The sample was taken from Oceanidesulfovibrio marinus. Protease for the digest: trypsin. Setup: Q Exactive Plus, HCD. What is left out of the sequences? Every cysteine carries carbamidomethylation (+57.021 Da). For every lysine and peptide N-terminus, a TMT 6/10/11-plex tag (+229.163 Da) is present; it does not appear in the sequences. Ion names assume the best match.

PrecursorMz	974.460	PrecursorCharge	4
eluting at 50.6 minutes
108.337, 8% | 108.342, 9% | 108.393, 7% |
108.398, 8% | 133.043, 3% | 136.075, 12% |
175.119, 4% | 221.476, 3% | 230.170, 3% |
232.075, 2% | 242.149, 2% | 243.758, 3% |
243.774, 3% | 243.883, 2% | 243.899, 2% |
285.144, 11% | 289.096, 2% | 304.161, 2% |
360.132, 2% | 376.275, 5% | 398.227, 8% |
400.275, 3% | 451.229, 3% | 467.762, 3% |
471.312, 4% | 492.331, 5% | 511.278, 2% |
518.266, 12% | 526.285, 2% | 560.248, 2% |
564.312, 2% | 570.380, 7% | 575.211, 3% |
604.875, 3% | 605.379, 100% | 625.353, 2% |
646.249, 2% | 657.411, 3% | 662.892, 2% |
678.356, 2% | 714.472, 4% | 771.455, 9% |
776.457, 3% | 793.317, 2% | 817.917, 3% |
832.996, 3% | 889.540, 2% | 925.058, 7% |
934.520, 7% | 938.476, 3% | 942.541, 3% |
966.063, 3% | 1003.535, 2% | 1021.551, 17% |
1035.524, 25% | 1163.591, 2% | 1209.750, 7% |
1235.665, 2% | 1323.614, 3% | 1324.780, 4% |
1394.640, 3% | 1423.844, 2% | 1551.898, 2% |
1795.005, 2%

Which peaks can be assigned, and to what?
175.119 → y1
304.161 → y2
451.229 → y3
564.312 → y4
678.356 → y5
938.476 → y7
1035.524 → y8
518.266 → y8²⁺
1163.591 → y9
1323.614 → y10
1394.640 → y11
400.275 → b2
471.312 → b3
570.380 → b4
657.411 → b5
771.455 → b6
934.520 → b7
1021.551 → b8
1003.535 → b8-H2O
360.132 → int. QAC
575.211 → int. PSQM[Oxidation]D
646.249 → int. PSQM[Oxidation]DA
133.043 → imm(C(cam))
136.075 → imm(Y)
230.170 → cleaved tag

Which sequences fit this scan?
AVAVSNYSPSQM[Oxidation]DAFGAACSLQACQPPYNLFER [99%]

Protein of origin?
Aldo/keto reductase (DQK91_07495, A0A6P1ZMS0), residues 152 to 184.

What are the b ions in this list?
b2, b3, b4, b5, b6, b7 and b8.

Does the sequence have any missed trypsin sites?
No missed cleavages.

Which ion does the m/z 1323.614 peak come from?
m/z 1323.614 corresponds to y10, i.e. the last 10 residues (CQPPYNLFER), charge 1+.